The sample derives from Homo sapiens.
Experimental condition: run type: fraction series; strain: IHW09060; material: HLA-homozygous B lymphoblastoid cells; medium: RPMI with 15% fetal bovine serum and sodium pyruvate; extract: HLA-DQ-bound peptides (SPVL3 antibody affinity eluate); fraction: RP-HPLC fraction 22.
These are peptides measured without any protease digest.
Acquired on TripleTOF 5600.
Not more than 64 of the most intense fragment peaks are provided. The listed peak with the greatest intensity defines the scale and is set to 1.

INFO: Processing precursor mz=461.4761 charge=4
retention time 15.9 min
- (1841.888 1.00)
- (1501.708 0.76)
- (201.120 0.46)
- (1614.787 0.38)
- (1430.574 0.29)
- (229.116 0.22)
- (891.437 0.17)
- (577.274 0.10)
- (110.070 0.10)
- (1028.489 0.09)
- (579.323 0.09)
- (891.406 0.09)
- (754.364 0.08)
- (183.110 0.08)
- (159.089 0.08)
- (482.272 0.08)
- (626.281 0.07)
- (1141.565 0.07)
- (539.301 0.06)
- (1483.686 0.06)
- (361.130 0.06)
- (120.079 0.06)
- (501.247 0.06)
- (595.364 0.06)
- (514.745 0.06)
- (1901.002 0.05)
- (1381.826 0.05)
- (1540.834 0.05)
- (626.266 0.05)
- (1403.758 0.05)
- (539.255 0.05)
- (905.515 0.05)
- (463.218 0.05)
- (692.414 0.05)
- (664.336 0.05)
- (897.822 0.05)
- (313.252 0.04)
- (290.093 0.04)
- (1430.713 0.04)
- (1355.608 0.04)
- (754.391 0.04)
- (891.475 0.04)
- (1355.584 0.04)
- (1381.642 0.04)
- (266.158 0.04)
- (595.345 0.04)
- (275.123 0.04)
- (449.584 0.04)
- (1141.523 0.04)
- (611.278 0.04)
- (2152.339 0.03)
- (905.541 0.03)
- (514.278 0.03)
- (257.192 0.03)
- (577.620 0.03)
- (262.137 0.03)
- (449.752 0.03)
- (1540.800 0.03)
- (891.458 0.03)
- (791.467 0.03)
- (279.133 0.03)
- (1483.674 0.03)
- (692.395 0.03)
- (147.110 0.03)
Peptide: LDIACWIHHKYNSDK [almost certain]
Mods: none | Molecular formula: C83H123N23O23S | Error: -7.0 ppm | Explained intensity: 51% | Bonds covered: 13 of 14 | Protein: Cathepsin D (CTSD, P07339) | Position in protein: 113-127 | Species: Homo sapiens | Order not shown by the fragments: N12-S13
Fragment assignments:
- (1841.888 1.00) "unassigned"
- (1501.708 0.76) "y12"
- (201.120 0.46) "a2"
- (1614.787 0.38) "y13"
- (1430.574 0.29) "unassigned"
- (229.116 0.22) "b2"
- (891.437 0.17) "y7"
- (577.274 0.10) "y14^3"
- (110.070 0.10) "immonium H"
- (1028.489 0.09) "y8"
- (579.323 0.09) "unassigned"
- (891.406 0.09) "unassigned"
- (754.364 0.08) "y6"
- (183.110 0.08) "unassigned"
- (159.089 0.08) "immonium W"
- (482.272 0.08) "unassigned"
- (626.281 0.07) "y5"
- (1141.565 0.07) "y9"
- (539.301 0.06) "unassigned"
- (1483.686 0.06) "y12-H2O"
- (361.130 0.06) "internal ACW"
- (120.079 0.06) "unassigned"
- (501.247 0.06) "y12^3"
- (595.364 0.06) "unassigned"
- (514.745 0.06) "y8^2"
- (1901.002 0.05) "unassigned"
- (1381.826 0.05) "unassigned"
- (1540.834 0.05) "unassigned"
- (626.266 0.05) "unassigned"
- (1403.758 0.05) "unassigned"
- (539.255 0.05) "unassigned"
- (905.515 0.05) "unassigned"
- (463.218 0.05) "y4"
- (692.414 0.05) "unassigned"
- (664.336 0.05) "y10^2"
- (897.822 0.05) "unassigned"
- (313.252 0.04) "unassigned"
- (290.093 0.04) "internal CW"
- (1430.713 0.04) "y11"
- (1355.608 0.04) "unassigned"
- (754.391 0.04) "unassigned"
- (891.475 0.04) "unassigned"
- (1355.584 0.04) "unassigned"
- (1381.642 0.04) "unassigned"
- (266.158 0.04) "internal HK"
- (595.345 0.04) "unassigned"
- (275.123 0.04) "internal HH"
- (449.584 0.04) "unassigned"
- (1141.523 0.04) "unassigned"
- (611.278 0.04) "unassigned"
- (2152.339 0.03) "unassigned"
- (905.541 0.03) "unassigned"
- (514.278 0.03) "unassigned"
- (257.192 0.03) "unassigned"
- (577.620 0.03) "unassigned"
- (262.137 0.03) "y2"
- (449.752 0.03) "unassigned"
- (1540.800 0.03) "unassigned"
- (891.458 0.03) "unassigned"
- (791.467 0.03) "unassigned"
- (279.133 0.03) "unassigned"
- (1483.674 0.03) "unassigned"
- (692.395 0.03) "unassigned"
- (147.110 0.03) "y1"